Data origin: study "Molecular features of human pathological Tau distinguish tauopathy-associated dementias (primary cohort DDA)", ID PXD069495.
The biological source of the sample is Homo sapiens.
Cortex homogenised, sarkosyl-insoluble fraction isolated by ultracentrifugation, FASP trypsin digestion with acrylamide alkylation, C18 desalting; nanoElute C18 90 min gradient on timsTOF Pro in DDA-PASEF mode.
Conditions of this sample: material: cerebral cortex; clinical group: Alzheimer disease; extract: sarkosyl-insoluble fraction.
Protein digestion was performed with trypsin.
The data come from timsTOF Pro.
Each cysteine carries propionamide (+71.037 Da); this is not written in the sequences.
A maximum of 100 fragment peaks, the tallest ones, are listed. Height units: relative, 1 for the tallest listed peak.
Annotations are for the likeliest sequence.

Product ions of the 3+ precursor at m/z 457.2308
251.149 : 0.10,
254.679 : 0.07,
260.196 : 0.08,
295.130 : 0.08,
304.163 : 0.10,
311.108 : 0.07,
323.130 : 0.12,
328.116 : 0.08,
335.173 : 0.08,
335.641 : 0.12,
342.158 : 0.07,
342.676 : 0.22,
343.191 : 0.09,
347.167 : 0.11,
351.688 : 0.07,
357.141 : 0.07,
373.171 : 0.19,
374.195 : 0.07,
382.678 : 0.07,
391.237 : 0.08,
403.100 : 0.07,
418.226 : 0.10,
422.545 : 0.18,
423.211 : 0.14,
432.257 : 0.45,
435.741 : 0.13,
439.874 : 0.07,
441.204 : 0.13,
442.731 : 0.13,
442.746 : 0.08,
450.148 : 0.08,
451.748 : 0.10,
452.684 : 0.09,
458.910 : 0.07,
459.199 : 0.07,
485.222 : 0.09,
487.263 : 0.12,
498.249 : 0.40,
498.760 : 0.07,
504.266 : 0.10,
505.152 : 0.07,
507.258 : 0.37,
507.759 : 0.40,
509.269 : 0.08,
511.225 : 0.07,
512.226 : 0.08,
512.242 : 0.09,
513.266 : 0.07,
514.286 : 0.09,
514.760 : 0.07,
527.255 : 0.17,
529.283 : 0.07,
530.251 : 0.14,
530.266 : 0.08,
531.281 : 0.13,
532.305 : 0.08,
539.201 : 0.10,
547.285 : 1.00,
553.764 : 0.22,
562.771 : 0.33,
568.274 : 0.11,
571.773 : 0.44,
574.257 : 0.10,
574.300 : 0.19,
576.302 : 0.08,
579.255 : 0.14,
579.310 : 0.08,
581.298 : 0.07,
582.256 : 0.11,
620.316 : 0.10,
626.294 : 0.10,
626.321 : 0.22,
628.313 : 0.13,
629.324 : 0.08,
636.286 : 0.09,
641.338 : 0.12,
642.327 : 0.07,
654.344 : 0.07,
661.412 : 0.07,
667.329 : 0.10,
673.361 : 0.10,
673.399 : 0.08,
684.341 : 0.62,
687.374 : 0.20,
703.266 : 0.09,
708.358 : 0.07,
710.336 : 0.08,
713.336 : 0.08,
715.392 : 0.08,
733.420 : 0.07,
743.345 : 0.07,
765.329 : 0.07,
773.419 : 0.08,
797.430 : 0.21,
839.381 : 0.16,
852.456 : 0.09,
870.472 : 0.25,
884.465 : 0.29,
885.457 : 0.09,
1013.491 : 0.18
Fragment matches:
304.163 → y2+ +ER
432.257 → y3+ +K
547.285 → y4+ +D
684.341 → y5+ +H
342.676 → y5++
797.430 → y6+ +L
884.465 → y7+ +S
442.731 → y7++
1013.491 → y8+ +E
507.258 → y8++
571.773 → y9++ +E
628.313 → y10++ +L
529.283 → y4-H2O+
530.251 → y4-NH3+
498.249 → y8-H2O++
562.771 → y9-H2O++
373.171 → DKE internal
507.759 → y8++ M+1
Shortlist:
1. NLEESLHDKER (confidence 0.99)
Mods: none
Calculated mass: 1368.6634 Da
Matched intensity: 41%
Bond coverage: 9 of 10
Taxon: Homo sapiens
Order taken from the database: E10-R11